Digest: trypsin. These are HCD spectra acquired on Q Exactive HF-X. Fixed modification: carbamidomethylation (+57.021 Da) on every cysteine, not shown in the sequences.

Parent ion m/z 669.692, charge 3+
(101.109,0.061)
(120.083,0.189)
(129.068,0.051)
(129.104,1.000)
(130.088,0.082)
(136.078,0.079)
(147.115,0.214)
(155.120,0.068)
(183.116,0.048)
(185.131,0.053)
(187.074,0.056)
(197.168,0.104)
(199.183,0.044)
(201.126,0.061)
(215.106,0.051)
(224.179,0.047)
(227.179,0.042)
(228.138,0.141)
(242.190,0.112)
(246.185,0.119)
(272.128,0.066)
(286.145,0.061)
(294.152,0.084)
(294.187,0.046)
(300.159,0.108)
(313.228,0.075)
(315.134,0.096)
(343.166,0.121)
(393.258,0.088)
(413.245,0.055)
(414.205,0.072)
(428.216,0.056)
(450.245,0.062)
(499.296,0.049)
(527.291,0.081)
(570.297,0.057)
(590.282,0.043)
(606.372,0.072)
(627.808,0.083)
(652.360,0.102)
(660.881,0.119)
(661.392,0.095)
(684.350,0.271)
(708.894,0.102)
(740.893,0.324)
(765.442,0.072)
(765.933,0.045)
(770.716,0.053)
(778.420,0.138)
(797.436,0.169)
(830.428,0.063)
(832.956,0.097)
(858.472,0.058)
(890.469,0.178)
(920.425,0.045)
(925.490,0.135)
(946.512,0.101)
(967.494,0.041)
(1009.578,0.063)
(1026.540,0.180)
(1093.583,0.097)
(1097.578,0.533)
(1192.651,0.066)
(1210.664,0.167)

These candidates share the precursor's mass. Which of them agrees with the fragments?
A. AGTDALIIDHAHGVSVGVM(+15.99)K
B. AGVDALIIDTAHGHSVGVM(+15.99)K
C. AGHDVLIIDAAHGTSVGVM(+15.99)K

AGVDALIIDTAHGHSVGVM(+15.99)K (B).

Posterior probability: 99%
Peak annotations: imm. K = 101.109, b2 = 129.068, y1-H2O = 129.104, y1-NH3 = 130.088, y1 = 147.115, b3 = 228.138, GVD internal = 272.128, VDA internal = 286.145, y2 = 294.152, DAL internal = 300.159, b4 = 343.166, DALI internal = 413.245, b5 = 414.205, y4 = 450.245, a6 = 499.296, b6 = 527.291, y11²⁺ = 570.297, y12²⁺ = 627.808, y13²⁺ = 684.350, y14-CH4SO²⁺ = 708.894, y14²⁺ = 740.893, y15-CH4SO²⁺ = 765.442, y15²⁺ = 797.436, y8 = 830.428, y16²⁺ = 832.956, y17-CH4SO²⁺ = 858.472, y17²⁺ = 890.469, y9 = 967.494
Likely interfering peptide: KIATFGDNVFVK (2+, m/z 669.88): b2 = 242.190, y2 = 246.185, b3 = 313.228, y3 = 393.258, y5 = 606.372, y7 = 778.420, y8 = 925.490, b9 = 946.512, y9 = 1026.540, b10 = 1093.583, y10 = 1097.578, b11 = 1192.651, y11 = 1210.664